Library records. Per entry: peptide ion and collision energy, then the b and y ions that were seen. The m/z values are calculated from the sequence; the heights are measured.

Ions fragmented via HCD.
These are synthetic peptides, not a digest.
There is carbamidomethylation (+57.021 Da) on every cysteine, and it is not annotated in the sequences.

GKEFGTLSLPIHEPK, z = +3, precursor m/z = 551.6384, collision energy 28
#1 147.113/4 y1
#2 186.124/19 b2
#3 244.166/22 y2
#4 255.637/2 y4++
#5 315.166/8 b3
#6 360.706/59 y6++
#7 367.198/1 b7++
#8 373.208/4 y3
#9 410.714/6 b8++
#10 417.248/7 y7++
#11 460.764/6 y8++
#12 462.235/4 b4
#13 467.256/2 b9++
#14 510.267/14 y4
#15 515.782/2 b10++
#16 517.306/3 y9++
#17 519.256/2 b5
#18 567.830/2 y10++
#19 596.340/10 y11++
#20 620.304/7 b6
#21 623.351/8 y5
#22 640.854/4 b12++
#23 669.874/17 y12++
#24 705.375/18 b13++
#25 720.404/100 y6
#26 733.388/7 b7
#27 734.396/30 y13++
#28 820.420/25 b8
#29 833.488/6 y7
#30 920.520/13 y8
#31 933.504/13 b9
#32 1033.604/2 y9
#33 1143.641/2 b11
#34 1191.673/1 y11

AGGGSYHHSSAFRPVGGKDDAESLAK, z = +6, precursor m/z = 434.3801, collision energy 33
#1 129.066/30 b2
#2 147.113/100 y1
#3 186.087/4 b3
#4 218.150/81 y2
#5 331.234/22 y3
#6 418.266/65 y4
#7 530.614/8 y15+++
#8 545.772/10 y11++
#9 547.309/43 y5
#10 554.293/11 y16+++
#11 583.304/10 y17+++
#12 612.315/17 y18+++
#13 618.346/51 y6
#14 643.833/13 y13++
#15 658.001/35 y19+++
#16 703.687/12 y20+++
#17 733.373/30 y7
#18 795.418/9 y15++
#19 830.936/7 y16++
#20 848.400/34 y8
#21 874.452/7 y17++
#22 917.968/13 y18++

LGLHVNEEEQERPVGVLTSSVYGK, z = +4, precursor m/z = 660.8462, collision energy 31
#1 147.113/5 y1
#2 171.113/3 b2
#3 204.134/11 y2
#4 367.198/24 y3
#5 371.193/4 y7++
#6 382.208/2 b7++
#7 421.256/9 b4
#8 427.735/3 y8++
#9 446.730/4 b8++
#10 466.266/7 y4
#11 478.904/2 b12+++
#12 511.251/4 b9++
#13 511.255/4 b13+++
#14 520.324/10 b5
#15 553.298/22 y5
#16 563.285/2 b15+++
#17 575.280/2 b10++
#18 640.330/49 y6
#19 667.685/6 b18+++
#20 717.852/10 b12++
#21 741.378/60 y7
#22 746.412/5 y14++
#23 763.410/6 b7
#24 810.441/6 y15++
#25 815.913/8 b14++
#26 843.098/2 y23+++
#27 844.424/75 b15++
#28 854.462/15 y8
#29 874.963/5 y16++
#30 892.452/7 b8
#31 893.958/100 b16++
#32 950.500/21 b17++

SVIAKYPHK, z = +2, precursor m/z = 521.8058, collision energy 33
#1 147.113/47 y1
#2 187.108/83 b2
#3 284.172/30 y2
#4 381.224/81 y3
#5 428.756/55 y7++
#6 544.288/44 y4
#7 672.383/47 y5
#8 743.420/84 y6
#9 856.504/100 y7

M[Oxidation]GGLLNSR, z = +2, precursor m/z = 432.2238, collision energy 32
#1 175.119/29 y1
#2 205.064/50 b2
#3 262.086/30 b3
#4 262.151/19 y2
#5 375.170/3 b4
#6 376.194/83 y3
#7 489.278/100 y4
#8 602.362/37 y5
#9 659.383/61 y6
#10 716.405/73 y7

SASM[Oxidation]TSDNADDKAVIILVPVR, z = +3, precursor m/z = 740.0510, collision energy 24
#1 159.076/19 b2
#2 175.119/3 y1
#3 246.108/10 b3
#4 348.742/6 y6++
#5 371.240/45 y3
#6 393.144/8 b4
#7 405.284/11 y7++
#8 454.818/2 y8++
#9 470.309/78 y4
#10 494.192/8 b5
#11 554.384/6 y10++
#12 581.224/3 b6
#13 583.393/100 y5
#14 611.898/11 y11++
#15 620.243/7 b12++
#16 655.762/51 b13++
#17 669.411/2 y12++
#18 696.477/95 y6
#19 704.930/4 y13++
#20 705.296/43 b14++
#21 761.838/32 b15++
#22 761.951/7 y14++
#23 809.561/86 y7
#24 810.293/2 b8
#25 818.380/22 b16++
#26 862.981/40 y16++
#27 874.922/10 b17++
#28 881.331/5 b9
#29 908.629/16 y8
#30 913.505/56 y17++
#31 924.456/4 b18++
#32 979.666/7 y9
#33 987.022/16 y18++
#34 996.357/2 b10
#35 1022.517/3 b20++
#36 1030.538/26 y19++
#37 1111.384/3 b11
#38 1310.516/8 b13
#39 1409.585/11 b14
#40 1522.669/4 b15

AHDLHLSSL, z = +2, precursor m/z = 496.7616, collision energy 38
#1 110.071/97 immonium H
#2 132.102/46 y1
#3 209.103/94 b2
#4 219.134/47 y2
#5 287.640/65 b5++
#6 306.166/8 y3
#7 324.130/80 b3
#8 344.182/9 b6++
#9 387.698/17 b7++
#10 437.214/67 b4
#11 461.243/9 y8++
#12 556.309/6 y5
#13 574.273/100 b5
#14 687.357/8 b6
#15 784.420/5 y7

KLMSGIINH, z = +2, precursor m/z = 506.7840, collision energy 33
#1 156.077/100 y1
#2 242.186/3 b2
#3 270.120/13 y2
#4 373.227/3 b3
#5 383.204/5 y3
#6 553.309/3 y5
#7 630.364/2 b6
#8 640.341/9 y6
#9 771.382/17 y7
#10 857.491/3 b8
#11 884.466/7 y8

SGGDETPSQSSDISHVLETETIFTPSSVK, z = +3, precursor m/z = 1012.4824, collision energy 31
#1 145.061/20 b2
#2 147.113/7 y1
#3 202.082/18 b3
#4 246.181/4 y2
#5 317.109/43 b4
#6 333.213/11 y3
#7 420.245/5 y4
#8 446.152/15 b5
#9 517.298/100 y5
#10 547.199/25 b6
#11 618.346/26 y6
#12 644.252/2 b7
#13 765.414/37 y7
#14 844.449/5 y15++
#15 878.498/11 y8
#16 944.507/5 y17++
#17 979.546/13 y9
#18 1045.536/5 y19++
#19 1089.052/7 y20++
#20 1108.589/6 y10
#21 1196.598/6 y22++
#22 1209.636/14 y11
#23 1245.124/54 y23++
#24 1295.648/6 y24++
#25 1338.679/13 y12
#26 1451.763/25 y13
#27 1550.831/13 y14
#28 1687.890/6 y15
#29 1774.922/7 y16
#30 1888.006/3 y17